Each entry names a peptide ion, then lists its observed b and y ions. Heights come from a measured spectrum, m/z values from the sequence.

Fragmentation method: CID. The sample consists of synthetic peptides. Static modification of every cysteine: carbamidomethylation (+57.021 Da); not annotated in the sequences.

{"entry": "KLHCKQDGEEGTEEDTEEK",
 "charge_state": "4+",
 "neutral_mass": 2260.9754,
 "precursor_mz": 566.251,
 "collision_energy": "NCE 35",
 "peaks": [[190.126,1,"b3++"],[203.103,1,"y3++"],[223.128,1,"b5+++"],[242.186,1,"b2"],[253.626,1,"y4++"],[265.815,1,"b6+++"],[270.142,1,"b4++"],[276.155,13,"y2"],[304.157,1,"b7+++"],[311.140,4,"y5++"],[323.164,1,"b8+++"],[334.189,2,"b5++"],[366.178,1,"b9+++"],[375.661,9,"y6++"],[379.245,8,"b3"],[398.218,2,"b6++"],[405.198,7,"y3"],[409.193,2,"b10+++"],[428.200,3,"b11+++"],[440.183,22,"y7++"],[455.732,27,"b7++"],[461.882,41,"b12+++"],[484.243,4,"b8++"],[490.706,8,"y8++"],[504.896,100,"b13+++"],[506.246,22,"y4"],[519.217,3,"y9++"],[539.276,5,"b4"],[547.911,68,"b14+++"],[548.764,39,"b9++"],[575.243,3,"y15+++"],[583.738,17,"y10++"],[586.253,30,"b15+++"],[613.285,6,"b10++"],[619.935,16,"b16+++"],[621.273,57,"y5"],[628.586,1,"y16+++"],[641.796,12,"b11++"],[648.260,1,"y11++"],[662.950,11,"b17+++"],[667.371,4,"b5"],[674.273,2,"y17+++"],[676.770,3,"y12++"],[692.320,49,"b12++"],[705.964,12,"b18+++"],[734.284,2,"y13++"],[750.315,59,"y6"],[756.841,47,"b13++"],[795.429,1,"b6"],[798.313,1,"y14++"],[821.362,9,"b14++"],[862.361,2,"y15++"],[879.358,19,"y7"],[910.456,1,"b7"],[980.405,1,"y8"],[993.921,1,"b17++"],[1037.427,1,"y9"],[1225.563,1,"b10"]]}

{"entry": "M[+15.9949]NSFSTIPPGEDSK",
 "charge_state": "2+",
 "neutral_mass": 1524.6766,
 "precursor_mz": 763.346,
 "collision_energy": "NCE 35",
 "peaks": [[234.145,1,"y2"],[262.086,1,"b2"],[349.118,1,"b3"],[349.172,1,"y3"],[472.240,1,"y9++"],[478.214,2,"y4"],[496.186,1,"b4"],[515.756,1,"y10++"],[535.236,1,"y5"],[583.218,1,"b5"],[589.290,1,"y11++"],[632.289,2,"y6"],[684.266,1,"b6"],[689.828,1,"y13++"],[729.341,100,"y7"],[797.350,18,"b7"],[842.425,2,"y8"],[894.403,1,"b8"],[943.473,1,"y9"],[991.455,1,"b9"],[1030.505,4,"y10"],[1048.477,1,"b10"],[1177.519,2,"b11"],[1177.573,2,"y11"],[1264.606,1,"y12"],[1292.546,1,"b12"],[1378.649,1,"y13"],[1379.578,1,"b13"]]}

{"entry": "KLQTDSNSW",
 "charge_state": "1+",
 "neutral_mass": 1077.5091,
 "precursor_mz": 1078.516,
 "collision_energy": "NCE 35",
 "peaks": [[370.245,14,"b3"],[406.172,1,"y3"],[471.293,11,"b4"],[493.204,4,"y4"],[586.320,96,"b5"],[608.231,3,"y5"],[673.352,31,"b6"],[709.279,18,"y6"],[787.394,67,"b7"],[837.337,22,"y7"],[874.427,100,"b8"],[950.421,19,"y8"]]}

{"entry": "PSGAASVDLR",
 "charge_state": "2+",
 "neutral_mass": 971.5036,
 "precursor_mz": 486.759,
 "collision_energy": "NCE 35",
 "peaks": [[175.119,3,"y1"],[185.092,8,"b2"],[242.114,6,"b3"],[288.203,100,"y2"],[295.169,1,"y5++"],[313.151,13,"b4"],[330.687,1,"y6++"],[366.206,5,"y7++"],[384.188,11,"b5"],[394.717,1,"y8++"],[403.230,5,"y3"],[438.233,1,"y9++"],[471.220,3,"b6"],[502.298,6,"y4"],[570.288,2,"b7"],[589.330,26,"y5"],[660.367,29,"y6"],[685.315,69,"b8"],[731.405,5,"y7"],[788.426,36,"y8"],[798.399,1,"b9"],[875.458,20,"y9"]]}

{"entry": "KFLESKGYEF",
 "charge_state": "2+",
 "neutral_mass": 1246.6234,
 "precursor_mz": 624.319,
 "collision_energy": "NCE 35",
 "peaks": [[276.171,16,"b2"],[295.129,5,"y2"],[303.168,1,"b5++"],[322.158,1,"y5++"],[367.216,1,"b6++"],[389.255,16,"b3"],[430.195,1,"y7++"],[458.192,4,"y3"],[477.258,8,"b8++"],[486.737,2,"y8++"],[515.214,5,"y4"],[518.297,28,"b4"],[541.779,82,"b9++"],[560.271,2,"y9++"],[605.329,14,"b5"],[643.309,12,"y5"],[730.341,50,"y6"],[733.424,23,"b6"],[790.446,6,"b7"],[859.383,37,"y7"],[953.509,29,"b8"],[972.467,84,"y8"],[1082.552,10,"b9"],[1119.536,100,"y9"]]}

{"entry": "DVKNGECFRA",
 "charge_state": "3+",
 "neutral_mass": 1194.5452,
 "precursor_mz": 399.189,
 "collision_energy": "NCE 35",
 "peaks": [[172.102,1,"b3++"],[197.116,1,"y3++"],[215.103,20,"b2"],[229.124,1,"b4++"],[246.156,2,"y2"],[277.131,12,"y4++"],[322.156,16,"b6++"],[341.652,2,"y5++"],[343.198,1,"b3"],[370.163,5,"y6++"],[393.224,25,"y3"],[402.171,1,"b7++"],[427.185,3,"y7++"],[457.241,1,"b4"],[475.705,2,"b8++"],[491.232,100,"y8++"],[514.262,1,"b5"],[540.766,1,"y9++"],[553.255,26,"y4"],[643.305,4,"b6"],[682.298,1,"y5"],[739.319,1,"y6"],[803.335,1,"b7"],[853.362,1,"y7"]]}

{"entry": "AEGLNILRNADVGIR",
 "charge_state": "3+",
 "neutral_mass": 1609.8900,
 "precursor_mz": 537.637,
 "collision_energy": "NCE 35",
 "peaks": [[173.116,3,"y3++"],[175.119,1,"y1"],[201.087,7,"b2"],[222.650,1,"y4++"],[258.108,3,"b3"],[280.164,1,"y5++"],[288.203,1,"y2"],[315.682,1,"y6++"],[345.224,9,"y3"],[371.193,2,"b4"],[372.704,1,"y7++"],[434.256,6,"b8++"],[444.293,8,"y4"],[450.754,6,"y8++"],[485.235,1,"b5"],[491.277,4,"b9++"],[507.296,12,"y9++"],[526.796,14,"b10++"],[559.320,16,"y5"],[563.838,5,"y10++"],[584.309,14,"b11++"],[598.320,3,"b6"],[620.860,18,"y11++"],[630.357,2,"y6"],[633.844,6,"b12++"],[662.354,2,"b13++"],[677.402,5,"y12++"],[705.912,100,"y13++"],[711.404,1,"b7"],[718.896,1,"b14++"],[744.400,5,"y7"],[770.434,3,"y14++"],[867.505,1,"b8"],[900.501,1,"y8"],[981.548,1,"b9"],[1052.585,1,"b10"],[1126.669,1,"y10"],[1167.612,1,"b11"],[1266.680,1,"b12"]]}

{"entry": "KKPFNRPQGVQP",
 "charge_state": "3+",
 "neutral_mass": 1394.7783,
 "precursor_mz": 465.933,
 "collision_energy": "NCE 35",
 "peaks": [[244.129,1,"y2"],[251.163,1,"b4++"],[257.197,1,"b2"],[308.184,1,"b5++"],[343.198,1,"y3"],[354.250,1,"b3"],[386.235,1,"b6++"],[400.219,2,"y4"],[434.761,5,"b7++"],[448.241,7,"y8++"],[498.791,1,"b8++"],[501.318,1,"b4"],[527.301,1,"b9++"],[528.278,3,"y5"],[570.301,1,"y10++"],[576.835,17,"b10++"],[615.361,1,"b5"],[625.330,2,"y6"],[634.349,3,"y11++"],[640.865,100,"b11++"],[771.462,3,"b6"],[781.432,1,"y7"],[868.515,1,"b7"],[996.574,1,"b8"],[1042.543,1,"y9"],[1139.596,1,"y10"],[1152.664,1,"b10"]]}

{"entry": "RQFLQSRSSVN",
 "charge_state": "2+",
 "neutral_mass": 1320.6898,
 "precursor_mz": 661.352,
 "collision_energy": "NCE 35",
 "peaks": [[232.129,1,"y2"],[285.167,6,"b2"],[319.161,1,"y3"],[325.167,1,"y6++"],[337.193,2,"b5++"],[380.709,2,"b6++"],[389.196,6,"y7++"],[406.193,2,"y4"],[432.235,15,"b3"],[445.738,2,"y8++"],[458.759,67,"b7++"],[502.275,21,"b8++"],[519.272,9,"y9++"],[545.319,79,"b4"],[545.791,79,"b9++"],[562.294,8,"y5"],[595.325,100,"b10++"],[649.326,3,"y6"],[673.378,53,"b5"],[760.410,30,"b6"],[777.385,14,"y7"],[890.469,9,"y8"],[916.511,3,"b7"],[1003.543,3,"b8"],[1037.537,23,"y9"],[1090.575,3,"b9"],[1165.596,35,"y10"],[1189.644,1,"b10"]]}

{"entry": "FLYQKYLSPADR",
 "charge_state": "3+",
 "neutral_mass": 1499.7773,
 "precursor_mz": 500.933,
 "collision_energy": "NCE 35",
 "peaks": [[175.119,1,"y1"],[181.095,1,"y3++"],[229.622,13,"y4++"],[261.160,13,"b2"],[273.138,8,"y5++"],[290.146,1,"y2"],[329.680,1,"y6++"],[340.692,1,"b5++"],[361.183,4,"y3"],[411.211,1,"y7++"],[422.224,4,"b6++"],[424.223,3,"b3"],[458.236,32,"y4"],[475.259,3,"y8++"],[478.766,15,"b7++"],[522.282,12,"b8++"],[539.288,4,"y9++"],[545.268,24,"y5"],[552.282,3,"b4"],[570.808,1,"b9++"],[606.327,1,"b10++"],[620.820,100,"y10++"],[658.352,3,"y6"],[663.840,1,"b11++"],[677.362,4,"y11++"],[680.377,1,"b5"],[821.415,1,"y7"],[843.440,4,"b6"],[949.510,1,"y8"],[956.524,4,"b7"],[1043.556,3,"b8"]]}